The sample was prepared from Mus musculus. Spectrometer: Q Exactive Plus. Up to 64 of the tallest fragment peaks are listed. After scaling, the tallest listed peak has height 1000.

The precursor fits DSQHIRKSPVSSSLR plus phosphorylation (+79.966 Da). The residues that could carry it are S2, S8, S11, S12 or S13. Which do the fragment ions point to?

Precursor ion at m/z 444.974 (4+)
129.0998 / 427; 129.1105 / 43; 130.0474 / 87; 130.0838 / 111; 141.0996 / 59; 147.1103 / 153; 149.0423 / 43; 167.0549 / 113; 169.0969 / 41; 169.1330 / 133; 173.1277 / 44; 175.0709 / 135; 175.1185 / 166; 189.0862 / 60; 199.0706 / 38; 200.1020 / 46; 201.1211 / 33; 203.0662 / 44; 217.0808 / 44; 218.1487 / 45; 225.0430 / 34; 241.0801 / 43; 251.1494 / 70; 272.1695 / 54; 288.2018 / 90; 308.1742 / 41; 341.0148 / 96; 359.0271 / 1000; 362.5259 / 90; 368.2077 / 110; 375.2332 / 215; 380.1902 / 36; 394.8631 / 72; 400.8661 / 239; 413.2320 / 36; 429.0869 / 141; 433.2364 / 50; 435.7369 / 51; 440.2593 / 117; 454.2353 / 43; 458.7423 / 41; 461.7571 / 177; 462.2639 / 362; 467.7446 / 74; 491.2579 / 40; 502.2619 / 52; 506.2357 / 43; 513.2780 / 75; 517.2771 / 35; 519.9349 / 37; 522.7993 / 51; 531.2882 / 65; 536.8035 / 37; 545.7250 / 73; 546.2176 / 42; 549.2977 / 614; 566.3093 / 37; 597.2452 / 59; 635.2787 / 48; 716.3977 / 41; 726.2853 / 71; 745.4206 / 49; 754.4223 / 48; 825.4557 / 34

Site = S8; peptide = DSQHIRKS[+79.9663]PVSSSLR. y5+ at 549.2977 and y7+ at 745.4206: consistent with S8, not with S11. The fragment evidence, y4+ at 462.2639, y5+ at 549.2977 and y7+ at 745.4206, agrees with S8 but not with S12. Putting the modification on S8 matches y3+ at 375.2332, y4+ at 462.2639 and y5+ at 549.2977; putting it on S13 does not.

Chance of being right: 95%
Annotated peaks:
129.11 immonium R
175.07 a2+
175.12 y1+
203.07 b2+
288.20 y2+
375.23 y3+
433.24 b7++
462.26 y4+
467.74 b8-H3PO4++
531.29 y5-H2O+
549.30 y5+
745.42 y7+